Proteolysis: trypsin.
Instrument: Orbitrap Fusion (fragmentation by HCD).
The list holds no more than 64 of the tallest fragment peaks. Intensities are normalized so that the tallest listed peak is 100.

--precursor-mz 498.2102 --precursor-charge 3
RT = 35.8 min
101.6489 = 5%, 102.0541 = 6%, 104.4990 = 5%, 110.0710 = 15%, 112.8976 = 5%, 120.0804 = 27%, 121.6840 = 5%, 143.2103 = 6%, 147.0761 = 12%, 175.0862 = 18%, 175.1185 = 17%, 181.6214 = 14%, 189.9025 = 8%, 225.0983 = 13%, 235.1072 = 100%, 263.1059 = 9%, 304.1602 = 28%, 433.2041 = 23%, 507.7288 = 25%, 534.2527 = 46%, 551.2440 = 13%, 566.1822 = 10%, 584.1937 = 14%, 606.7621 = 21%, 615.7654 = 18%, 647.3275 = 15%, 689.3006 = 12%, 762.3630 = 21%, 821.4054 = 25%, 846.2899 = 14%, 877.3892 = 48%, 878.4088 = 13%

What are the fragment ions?
102.0541 [E immonium], 110.0710 [H immonium], 120.0804 [F immonium], 175.1185 [y1+], 225.0983 [int. SH], 235.1072 [a2+], 263.1059 [b2+], 304.1602 [y2+], 433.2041 [y3+], 507.7288 [y8++], 534.2527 [y4+], 551.2440 [y9++], 606.7621 [y10-H2O++], 615.7654 [y10++], 689.3006 [y11++], 762.3630 [y6+], 846.2899 [b7+], 877.3892 [y7+]

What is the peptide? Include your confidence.
DFESHDDITEER
Match confidence: 0.99
Alternative assignments: nothing close

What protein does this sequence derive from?
Photosystem I P700 chlorophyll a apoprotein A2 (psaB, P56767), residues 30 to 41; number of other genes with the same peptide: 1.

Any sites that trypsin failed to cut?
It has none.